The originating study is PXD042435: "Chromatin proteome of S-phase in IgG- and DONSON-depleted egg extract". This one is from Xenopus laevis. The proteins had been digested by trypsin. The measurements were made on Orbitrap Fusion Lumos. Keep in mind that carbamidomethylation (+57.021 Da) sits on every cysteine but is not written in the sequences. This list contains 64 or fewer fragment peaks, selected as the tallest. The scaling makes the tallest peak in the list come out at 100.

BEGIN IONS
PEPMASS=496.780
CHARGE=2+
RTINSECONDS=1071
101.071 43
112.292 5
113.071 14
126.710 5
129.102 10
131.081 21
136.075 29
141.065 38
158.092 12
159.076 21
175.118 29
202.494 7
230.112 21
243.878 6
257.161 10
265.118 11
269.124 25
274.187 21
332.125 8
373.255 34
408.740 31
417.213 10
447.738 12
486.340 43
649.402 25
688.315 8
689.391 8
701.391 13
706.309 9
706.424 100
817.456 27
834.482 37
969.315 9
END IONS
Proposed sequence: GTQGYLVVR
Confidence: 99%
Chemical formula: C44H73N13O13 | Protein match: SUN domain-containing protein 1 isoform X1 (sun1.L, A0A1L8EXW2) | Measured neutral mass: 991.545 Da | Order not shown by the fragments: G1-T2
Assignments: 101.071 -> imm. Q; 131.081 -> a2; 136.075 -> imm. Y; 141.065 -> b2-H2O; 158.092 -> y1-NH3; 159.076 -> b2; 175.118 -> y1; 230.112 -> internal TQ; 257.161 -> y2-NH3; 269.124 -> b3-H2O; 274.187 -> y2; 373.255 -> y3; 486.340 -> y4; 649.402 -> y5; 689.391 -> y6-NH3; 706.424 -> y6; 817.456 -> y7-NH3; 834.482 -> y7